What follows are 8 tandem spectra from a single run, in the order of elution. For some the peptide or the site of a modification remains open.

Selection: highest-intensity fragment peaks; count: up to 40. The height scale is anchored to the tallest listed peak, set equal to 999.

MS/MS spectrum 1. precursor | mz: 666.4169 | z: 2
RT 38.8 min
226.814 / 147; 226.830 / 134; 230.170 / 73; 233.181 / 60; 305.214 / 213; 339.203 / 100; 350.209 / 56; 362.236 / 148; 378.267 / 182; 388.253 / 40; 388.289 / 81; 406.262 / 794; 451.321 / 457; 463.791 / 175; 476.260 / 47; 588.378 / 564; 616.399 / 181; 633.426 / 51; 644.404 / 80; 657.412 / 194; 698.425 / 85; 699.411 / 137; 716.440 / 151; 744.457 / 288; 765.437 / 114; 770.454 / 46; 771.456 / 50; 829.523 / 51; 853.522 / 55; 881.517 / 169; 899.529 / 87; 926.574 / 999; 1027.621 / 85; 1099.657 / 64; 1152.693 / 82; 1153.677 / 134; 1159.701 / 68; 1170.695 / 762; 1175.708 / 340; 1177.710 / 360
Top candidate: not identified

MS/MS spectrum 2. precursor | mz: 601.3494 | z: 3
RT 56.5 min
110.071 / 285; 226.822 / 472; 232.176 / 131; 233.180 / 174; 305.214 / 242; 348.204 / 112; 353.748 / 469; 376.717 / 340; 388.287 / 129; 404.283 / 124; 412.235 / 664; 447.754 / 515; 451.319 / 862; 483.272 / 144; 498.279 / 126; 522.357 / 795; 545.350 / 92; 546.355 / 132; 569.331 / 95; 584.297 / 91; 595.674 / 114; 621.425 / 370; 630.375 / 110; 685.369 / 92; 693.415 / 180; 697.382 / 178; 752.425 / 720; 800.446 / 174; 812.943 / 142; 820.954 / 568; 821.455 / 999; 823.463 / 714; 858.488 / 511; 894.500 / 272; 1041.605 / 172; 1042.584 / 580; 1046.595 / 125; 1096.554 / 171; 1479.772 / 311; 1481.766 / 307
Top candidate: no peptide assigned

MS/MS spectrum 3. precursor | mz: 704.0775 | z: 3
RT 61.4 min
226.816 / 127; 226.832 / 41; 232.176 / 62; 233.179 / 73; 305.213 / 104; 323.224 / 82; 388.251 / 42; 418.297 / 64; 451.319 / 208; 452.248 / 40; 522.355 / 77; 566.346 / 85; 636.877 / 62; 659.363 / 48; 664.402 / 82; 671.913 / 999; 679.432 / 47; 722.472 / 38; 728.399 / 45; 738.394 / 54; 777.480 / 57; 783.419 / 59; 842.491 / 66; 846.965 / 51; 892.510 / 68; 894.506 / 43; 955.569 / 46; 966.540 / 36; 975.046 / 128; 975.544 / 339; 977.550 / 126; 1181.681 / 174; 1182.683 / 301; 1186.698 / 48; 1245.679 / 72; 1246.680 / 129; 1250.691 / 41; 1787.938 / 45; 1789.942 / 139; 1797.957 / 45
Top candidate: [TMTpro]-LM[Oxidation]NSRVPVEEALK[TMTpro] [45%]
Assigned peaks: 305.213 whole tag, 418.297 b(1), 451.319 y(1), 664.402 y(9)-NH3++, 738.394 b(10)++, 846.965 y(12)++

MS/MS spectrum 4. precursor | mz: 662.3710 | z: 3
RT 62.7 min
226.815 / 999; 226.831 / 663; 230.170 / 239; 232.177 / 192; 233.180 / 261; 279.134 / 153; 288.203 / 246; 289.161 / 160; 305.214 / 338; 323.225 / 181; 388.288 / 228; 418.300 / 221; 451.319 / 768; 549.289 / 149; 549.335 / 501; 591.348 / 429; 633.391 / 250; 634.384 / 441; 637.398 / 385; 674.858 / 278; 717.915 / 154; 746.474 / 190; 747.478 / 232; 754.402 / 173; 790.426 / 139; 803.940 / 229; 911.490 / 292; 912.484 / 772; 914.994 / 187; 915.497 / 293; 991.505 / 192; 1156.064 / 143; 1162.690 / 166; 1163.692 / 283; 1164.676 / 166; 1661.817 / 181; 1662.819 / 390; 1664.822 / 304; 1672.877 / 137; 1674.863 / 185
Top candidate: [TMTpro]-MDSYK[TMTpro]DWK[TMTpro] [65%]
Assigned peaks: 305.214 whole tag, 451.319 y(1), 637.398 y(2), 674.858 b(6)++, 717.915 y(6)++

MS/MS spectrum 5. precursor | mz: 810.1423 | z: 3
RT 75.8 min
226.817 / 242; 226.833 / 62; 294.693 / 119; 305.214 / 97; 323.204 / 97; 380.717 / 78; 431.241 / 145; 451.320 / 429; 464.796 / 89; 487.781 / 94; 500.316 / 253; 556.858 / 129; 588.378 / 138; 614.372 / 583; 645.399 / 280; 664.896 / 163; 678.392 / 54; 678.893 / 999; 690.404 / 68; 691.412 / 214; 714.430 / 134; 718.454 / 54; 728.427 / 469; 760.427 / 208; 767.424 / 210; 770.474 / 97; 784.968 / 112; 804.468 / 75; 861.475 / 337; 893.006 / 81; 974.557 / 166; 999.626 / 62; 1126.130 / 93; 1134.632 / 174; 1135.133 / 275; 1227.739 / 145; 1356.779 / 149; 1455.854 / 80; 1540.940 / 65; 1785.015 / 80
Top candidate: no reliable match

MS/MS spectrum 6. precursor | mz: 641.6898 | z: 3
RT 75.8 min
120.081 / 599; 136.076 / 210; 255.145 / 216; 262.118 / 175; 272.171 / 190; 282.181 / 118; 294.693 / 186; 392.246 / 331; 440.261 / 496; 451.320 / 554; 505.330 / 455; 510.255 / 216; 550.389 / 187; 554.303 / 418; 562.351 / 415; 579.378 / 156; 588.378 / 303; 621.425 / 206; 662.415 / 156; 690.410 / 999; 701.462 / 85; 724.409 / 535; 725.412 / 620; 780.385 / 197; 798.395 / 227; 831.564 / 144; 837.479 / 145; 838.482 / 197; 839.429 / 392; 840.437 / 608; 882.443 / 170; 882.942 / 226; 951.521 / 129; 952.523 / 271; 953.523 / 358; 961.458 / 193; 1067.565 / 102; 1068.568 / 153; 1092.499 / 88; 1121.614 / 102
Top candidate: [TMTpro]-NDYTYMPLAVK[TMTpro] [95%]
Mods: a TMTpro tag on the N-terminus and a TMTpro tag on K11
Elemental formula: C76[13C]14H141N15[15N]4O24S
Theoretical neutral mass: 1922.0469 Da
Precursor mass error: +0.4 ppm
Intensity explained: 17%
From protein: Endonuclease/exonuclease/phosphatase domain-containing protein (Bd2360, Q6MKM8)
Residues whose order the peaks leave open: N1-T4, P7-L8
Assigned peaks: 136.076 immonium Y, 451.320 y(1), 550.389 y(2), 621.425 y(3), 780.385 b(4)-H2O, 798.395 b(4), 831.564 y(5), 961.458 b(5), 1092.499 b(6)

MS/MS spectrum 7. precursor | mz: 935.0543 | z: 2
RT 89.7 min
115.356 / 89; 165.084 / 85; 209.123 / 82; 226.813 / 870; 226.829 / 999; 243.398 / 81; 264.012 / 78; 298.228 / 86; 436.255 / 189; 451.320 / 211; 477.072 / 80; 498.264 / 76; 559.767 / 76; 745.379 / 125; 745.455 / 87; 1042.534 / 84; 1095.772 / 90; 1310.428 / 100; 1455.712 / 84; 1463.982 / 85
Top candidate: unassigned

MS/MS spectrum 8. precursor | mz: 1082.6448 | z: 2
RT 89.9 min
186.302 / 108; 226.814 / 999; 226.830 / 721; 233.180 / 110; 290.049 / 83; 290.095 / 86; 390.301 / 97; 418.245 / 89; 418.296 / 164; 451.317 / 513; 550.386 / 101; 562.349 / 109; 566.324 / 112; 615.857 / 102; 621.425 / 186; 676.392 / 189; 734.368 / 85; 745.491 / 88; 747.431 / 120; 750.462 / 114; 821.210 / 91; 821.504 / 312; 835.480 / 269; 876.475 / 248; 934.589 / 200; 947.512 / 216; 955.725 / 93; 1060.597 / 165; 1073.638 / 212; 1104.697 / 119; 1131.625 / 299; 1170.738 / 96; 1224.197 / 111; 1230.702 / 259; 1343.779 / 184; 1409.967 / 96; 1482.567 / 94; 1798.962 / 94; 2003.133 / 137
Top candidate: not identified

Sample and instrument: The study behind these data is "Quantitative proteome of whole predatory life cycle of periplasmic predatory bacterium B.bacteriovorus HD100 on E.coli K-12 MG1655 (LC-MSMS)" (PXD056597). The sample comes from Bdellovibrio bacteriovorus HD100. Sample conditions: strain: HD100 and K-12 MG1655; material: cell pellet; genotype: wild type; medium: Ca/HEPES buffer. Digestion was done with trypsin. Source instrument: Orbitrap Fusion Lumos.